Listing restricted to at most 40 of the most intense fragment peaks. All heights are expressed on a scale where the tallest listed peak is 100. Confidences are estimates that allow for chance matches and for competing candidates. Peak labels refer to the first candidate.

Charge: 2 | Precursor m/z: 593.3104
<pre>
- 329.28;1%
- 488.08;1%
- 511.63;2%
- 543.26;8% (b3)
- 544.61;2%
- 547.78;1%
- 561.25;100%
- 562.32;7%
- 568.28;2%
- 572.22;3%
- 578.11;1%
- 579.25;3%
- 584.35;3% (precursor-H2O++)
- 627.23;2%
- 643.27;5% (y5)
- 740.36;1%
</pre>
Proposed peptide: [TMT6plex]-VVDM[Oxidation]SAYR
ID confidence: fairly high
Calculated mass: 1184.6062 Da | Precursor error: -0.0 ppm | Bonds covered: 1 of 7 | Protein match: Nucleolar protein 56 (PAPYR_10545, A0ABQ8UBD6) | Location: 1086-1093 | Species: Paratrimastix pyriformis | Observed mass: 1184.606 Da | Order not shown by the fragments: V1-D3, M4-R8

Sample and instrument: The sample derives from Paratrimastix pyriformis. Experimental condition: material: cells; tmt channels: differential centrifugation subcellular fractions (LOPIT). Digestion was done with trypsin. Instrument and fragmentation method: Orbitrap Fusion, CID. Low-resolution MS/MS; allow 0.5 m/z on fragment masses.